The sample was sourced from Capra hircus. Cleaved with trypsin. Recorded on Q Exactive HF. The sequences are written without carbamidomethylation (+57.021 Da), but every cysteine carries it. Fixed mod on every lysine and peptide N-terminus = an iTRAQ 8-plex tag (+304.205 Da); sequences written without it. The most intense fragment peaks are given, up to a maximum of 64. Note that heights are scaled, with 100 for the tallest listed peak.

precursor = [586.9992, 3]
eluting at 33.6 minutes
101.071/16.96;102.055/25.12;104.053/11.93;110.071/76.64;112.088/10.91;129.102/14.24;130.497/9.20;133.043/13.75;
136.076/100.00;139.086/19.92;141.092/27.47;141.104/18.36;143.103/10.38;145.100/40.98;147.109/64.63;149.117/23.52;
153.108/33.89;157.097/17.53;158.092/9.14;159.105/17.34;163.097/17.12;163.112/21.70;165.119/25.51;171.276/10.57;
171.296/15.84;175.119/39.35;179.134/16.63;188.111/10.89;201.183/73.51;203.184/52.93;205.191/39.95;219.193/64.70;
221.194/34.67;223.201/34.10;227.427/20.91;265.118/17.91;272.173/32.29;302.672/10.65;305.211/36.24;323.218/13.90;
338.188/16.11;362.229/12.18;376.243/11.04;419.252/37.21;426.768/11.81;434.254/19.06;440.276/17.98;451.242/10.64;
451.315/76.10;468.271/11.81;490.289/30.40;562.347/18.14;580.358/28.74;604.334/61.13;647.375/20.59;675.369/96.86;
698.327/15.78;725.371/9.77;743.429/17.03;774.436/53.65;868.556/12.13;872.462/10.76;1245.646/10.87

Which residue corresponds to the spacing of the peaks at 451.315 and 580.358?
The residue mass of glutamate (E) is 129.043, which matches the gap of 129.043.

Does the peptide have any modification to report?
No, there is none to report.

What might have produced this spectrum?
{"NANAVIEYEK": 0.99}

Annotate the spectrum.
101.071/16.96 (none);102.055/25.12 (imm. E);104.053/11.93 (none);110.071/76.64 (none);112.088/10.91 (none);129.102/14.24 (none);130.497/9.20 (none);133.043/13.75 (none);
136.076/100.00 (imm. Y);139.086/19.92 (none);141.092/27.47 (none);141.104/18.36 (none);143.103/10.38 (none);145.100/40.98 (none);147.109/64.63 (none);149.117/23.52 (none);
153.108/33.89 (none);157.097/17.53 (none);158.092/9.14 (none);159.105/17.34 (none);163.097/17.12 (none);163.112/21.70 (none);165.119/25.51 (none);171.276/10.57 (none);
171.296/15.84 (none);175.119/39.35 (none);179.134/16.63 (none);188.111/10.89 (none);201.183/73.51 (none);203.184/52.93 (none);205.191/39.95 (none);219.193/64.70 (none);
221.194/34.67 (none);223.201/34.10 (none);227.427/20.91 (none);265.118/17.91 (none);272.173/32.29 (none);302.672/10.65 (none);305.211/36.24 (intact tag);323.218/13.90 (none);
338.188/16.11 (none);362.229/12.18 (none);376.243/11.04 (none);419.252/37.21 (b1);426.768/11.81 (none);434.254/19.06 (none);440.276/17.98 (none);451.242/10.64 (none);
451.315/76.10 (y1);468.271/11.81 (none);490.289/30.40 (b2);562.347/18.14 (y2-H2O);580.358/28.74 (y2);604.334/61.13 (b3);647.375/20.59 (a4);675.369/96.86 (b4);
698.327/15.78 (none);725.371/9.77 (none);743.429/17.03 (none);774.436/53.65 (b5);868.556/12.13 (none);872.462/10.76 (y4);1245.646/10.87 (none)

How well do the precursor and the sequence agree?
Error -0.9 ppm vs. calculated m/z 586.9997.

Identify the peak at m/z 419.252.
m/z 419.252 is b1: the first residue (N), charge 1+.